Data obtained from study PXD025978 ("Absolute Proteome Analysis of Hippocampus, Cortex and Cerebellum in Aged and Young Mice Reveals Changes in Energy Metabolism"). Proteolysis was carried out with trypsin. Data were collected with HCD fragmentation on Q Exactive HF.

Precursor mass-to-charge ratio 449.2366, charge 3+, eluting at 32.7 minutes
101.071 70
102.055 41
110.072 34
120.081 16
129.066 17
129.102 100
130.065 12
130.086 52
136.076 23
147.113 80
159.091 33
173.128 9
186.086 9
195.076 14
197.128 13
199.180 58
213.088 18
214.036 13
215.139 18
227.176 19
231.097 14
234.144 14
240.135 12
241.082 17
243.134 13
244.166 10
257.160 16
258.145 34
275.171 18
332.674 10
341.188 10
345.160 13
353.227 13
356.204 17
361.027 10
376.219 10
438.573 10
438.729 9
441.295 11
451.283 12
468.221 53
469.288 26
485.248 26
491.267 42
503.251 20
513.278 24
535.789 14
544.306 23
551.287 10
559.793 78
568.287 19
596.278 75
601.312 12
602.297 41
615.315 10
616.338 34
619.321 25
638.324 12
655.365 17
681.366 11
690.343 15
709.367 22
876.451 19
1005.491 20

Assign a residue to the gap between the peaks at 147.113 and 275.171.
The separation is 128.058, consistent with glutamine (Q) at residue mass 128.059.

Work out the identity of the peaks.
101.07 [Imm-Q] | 102.06 [a1] | 129.10 [y1-H2O] | 130.09 [y1-NH3] | 147.11 [y1] | 231.10 [a2] | 241.08 [b2-H2O] | 257.16 [y2-H2O] | 258.15 [y2-NH3] | 275.17 [y2] | 345.16 [int(IQC)] | 356.20 [int(ARQ)] | 468.22 [b4-H2O] | 469.29 [int(ARQI)] | 485.25 [int(EARQ)] | 491.27 [y4] | 535.79 [y9-NH3++] | 544.31 [y9++] | 596.28 [b5-H2O] | 602.30 [y5-NH3] | 619.32 [y5] | 709.37 [b6-H2O]

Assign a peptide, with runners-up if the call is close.
EEARQIQCLQK (0.99)

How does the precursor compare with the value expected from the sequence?
m/z calculated: 449.2346. Resulting error: +4.4 ppm.

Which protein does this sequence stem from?
cAMP-dependent protein kinase type I-alpha regulatory subunit (Prkar1a, Q9DBC7), residues 60 to 70.